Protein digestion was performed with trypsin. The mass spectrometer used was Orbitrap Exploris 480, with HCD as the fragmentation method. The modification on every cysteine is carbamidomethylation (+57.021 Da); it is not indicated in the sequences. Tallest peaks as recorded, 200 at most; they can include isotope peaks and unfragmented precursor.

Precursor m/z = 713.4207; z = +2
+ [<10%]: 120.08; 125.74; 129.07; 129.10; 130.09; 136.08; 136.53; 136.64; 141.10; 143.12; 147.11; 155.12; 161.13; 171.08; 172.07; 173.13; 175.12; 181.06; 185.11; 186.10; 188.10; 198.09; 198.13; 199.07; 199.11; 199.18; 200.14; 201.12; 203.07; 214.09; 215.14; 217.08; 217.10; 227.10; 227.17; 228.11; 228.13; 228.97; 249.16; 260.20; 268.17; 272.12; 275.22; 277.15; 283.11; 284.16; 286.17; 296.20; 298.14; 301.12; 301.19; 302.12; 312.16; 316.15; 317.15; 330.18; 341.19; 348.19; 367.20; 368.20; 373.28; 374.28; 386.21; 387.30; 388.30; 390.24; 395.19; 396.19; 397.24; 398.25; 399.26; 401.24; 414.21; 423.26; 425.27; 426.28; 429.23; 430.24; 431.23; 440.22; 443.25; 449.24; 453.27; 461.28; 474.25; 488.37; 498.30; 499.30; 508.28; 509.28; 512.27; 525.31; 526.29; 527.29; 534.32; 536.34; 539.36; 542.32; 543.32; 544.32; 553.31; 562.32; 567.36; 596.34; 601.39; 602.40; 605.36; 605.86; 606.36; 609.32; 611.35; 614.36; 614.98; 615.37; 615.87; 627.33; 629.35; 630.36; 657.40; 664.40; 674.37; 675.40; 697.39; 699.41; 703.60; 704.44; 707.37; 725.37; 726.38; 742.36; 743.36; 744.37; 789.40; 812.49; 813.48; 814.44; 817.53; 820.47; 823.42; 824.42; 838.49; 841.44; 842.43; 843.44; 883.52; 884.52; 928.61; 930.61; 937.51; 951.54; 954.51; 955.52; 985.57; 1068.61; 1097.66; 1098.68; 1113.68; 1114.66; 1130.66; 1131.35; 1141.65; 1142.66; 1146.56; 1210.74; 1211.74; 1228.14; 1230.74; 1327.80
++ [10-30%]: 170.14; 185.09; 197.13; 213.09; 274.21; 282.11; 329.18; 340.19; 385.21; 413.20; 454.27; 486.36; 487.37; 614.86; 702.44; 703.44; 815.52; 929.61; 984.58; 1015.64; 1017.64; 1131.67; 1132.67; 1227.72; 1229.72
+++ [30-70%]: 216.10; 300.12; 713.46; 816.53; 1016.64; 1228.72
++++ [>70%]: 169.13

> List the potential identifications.
  TNLLTAIYLYIK (99%)

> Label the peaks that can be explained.
b2 (216.10); b3 (329.18); y8 (984.58); y9 (1097.66); y5 (699.41); y3 (423.26); y10 (1210.74); y1 (147.11); y8+i (985.57); y2 (260.20); y7 (883.52); b5-17 (526.29); y6 (812.49); y1-17 (130.09); y4 (536.34); y1-18 (129.10); b5-17+i (527.29); a2 (188.10); immonium Y (136.08); b2+i (217.10); b2-17 (199.07); y10+i (1211.74); b3-17 (312.16); b2-18 (198.09); b6-18 (596.34); a3 (301.19); b5-18 (525.31); y7+i (884.52)

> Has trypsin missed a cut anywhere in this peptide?
Count: 0.